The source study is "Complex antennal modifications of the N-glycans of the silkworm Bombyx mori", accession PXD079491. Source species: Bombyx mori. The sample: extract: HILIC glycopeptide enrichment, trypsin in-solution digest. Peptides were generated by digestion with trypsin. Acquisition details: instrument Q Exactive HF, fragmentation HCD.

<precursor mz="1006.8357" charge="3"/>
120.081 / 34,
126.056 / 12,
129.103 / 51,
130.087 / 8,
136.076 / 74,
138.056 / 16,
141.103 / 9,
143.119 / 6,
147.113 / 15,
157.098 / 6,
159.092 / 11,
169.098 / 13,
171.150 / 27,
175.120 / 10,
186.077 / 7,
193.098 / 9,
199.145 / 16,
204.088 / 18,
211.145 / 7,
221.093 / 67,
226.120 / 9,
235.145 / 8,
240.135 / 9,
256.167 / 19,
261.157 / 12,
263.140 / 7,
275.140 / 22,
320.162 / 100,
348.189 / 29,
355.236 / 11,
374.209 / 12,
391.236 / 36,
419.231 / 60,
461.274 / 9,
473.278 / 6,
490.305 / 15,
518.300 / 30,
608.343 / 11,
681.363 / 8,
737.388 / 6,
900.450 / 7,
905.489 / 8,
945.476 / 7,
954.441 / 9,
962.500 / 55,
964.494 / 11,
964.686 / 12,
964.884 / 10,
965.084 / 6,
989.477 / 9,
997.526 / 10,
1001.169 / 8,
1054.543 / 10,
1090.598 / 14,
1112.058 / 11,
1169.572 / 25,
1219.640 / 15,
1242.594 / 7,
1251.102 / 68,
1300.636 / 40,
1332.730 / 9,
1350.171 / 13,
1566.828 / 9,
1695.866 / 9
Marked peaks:
y1	147.11
y2	261.16
y3	348.19
y4	461.27
y5	608.34
y6	737.39
y8	962.50
y9	1090.60
y10	1219.64
y11	1332.73
y13	1566.83
y14	1695.87
y17^2+	997.53
y18^2+	1054.54
y19^2+	1112.06
y20^2+	1169.57
y21^2+	1251.10
y22^2+	1300.64
y23^2+	1350.17
y23^3+	900.45
b2	221.09
b3	320.16
b4	419.23
b5	518.30
b6	681.36
y1-H2O	129.10
y1-NH3	130.09
y8-NH3	945.48
y21-NH3^2+	1242.59
a2	193.10
a4	391.24
a5	490.31
internal-GV	157.10
internal-VV-CO	171.15
internal-VV	199.15
internal-PQ	226.12
internal-VY-CO	235.15
internal-GVV	256.17
internal-VY	263.14
internal-GVVV	355.24
imm F	120.08
imm Y	136.08
Top candidate: YGVVVYDDNGQIESFIEKPQEFISNK (prob. 0.99)
Modifications: none
Monoisotopic mass: 3017.4658 Da
Precursor mass error: +6.4 ppm
Explained intensity: 81%
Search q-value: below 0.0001
Protein: mannose-1-phosphate guanylyltransferase (101736019, A0A8R2AKE3)
Location: 154-179
Organism: Bombyx mori
Measured neutral mass: 3017.485 Da